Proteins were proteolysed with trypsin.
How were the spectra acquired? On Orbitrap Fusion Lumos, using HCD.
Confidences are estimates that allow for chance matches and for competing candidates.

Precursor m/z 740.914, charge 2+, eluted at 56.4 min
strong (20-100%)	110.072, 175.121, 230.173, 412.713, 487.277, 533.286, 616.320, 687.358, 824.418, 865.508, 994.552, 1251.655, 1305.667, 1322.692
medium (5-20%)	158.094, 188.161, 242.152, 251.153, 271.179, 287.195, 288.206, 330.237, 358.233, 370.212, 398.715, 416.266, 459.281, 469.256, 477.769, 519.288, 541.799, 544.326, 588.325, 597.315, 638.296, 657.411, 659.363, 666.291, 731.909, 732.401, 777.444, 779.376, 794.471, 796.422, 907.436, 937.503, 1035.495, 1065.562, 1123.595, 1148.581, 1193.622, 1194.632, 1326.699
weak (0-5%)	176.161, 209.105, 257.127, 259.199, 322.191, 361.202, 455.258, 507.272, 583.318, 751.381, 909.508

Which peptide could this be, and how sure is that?
* [TMT6plex]-GAEEAHLQQIR - almost certain

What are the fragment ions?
{"imm H": 110.072, "y1-NH3": 158.094, "y1": 175.121, "internal-AH": 209.105, "intact tag": 230.173, "internal-LQ": 242.152, "internal-HL": 251.153, "internal-QQ": 257.127, "a1": 259.199, "y2-NH3": 271.179, "b1": 287.195, "y2": 288.206, "internal-AHL": 322.191, "a2": 330.237, "b2": 358.233, "internal-LQQ": 370.212, "b6^2": 412.713, "y3": 416.266, "a3": 459.281, "b7^2": 469.256, "b3": 487.277, "internal-HLQQ": 507.272, "b8^2": 533.286, "y4": 544.326, "a4": 588.325, "b9^2": 597.315, "b4": 616.320, "y5": 657.411, "a5": 659.363, "b5": 687.358, "parent-H2O^2": 731.909, "parent-NH3^2": 732.401, "y6-NH3": 777.444, "y6": 794.471, "a6": 796.422, "b6": 824.418, "y7": 865.508, "a7": 909.508, "b7": 937.503, "y8": 994.552, "b8": 1065.562, "y9": 1123.595, "b9": 1193.622, "y10": 1194.632}

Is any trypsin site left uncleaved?
No.

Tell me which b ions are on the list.
b1, b2, b3, b4, b5, b6, b7, b8 and b9.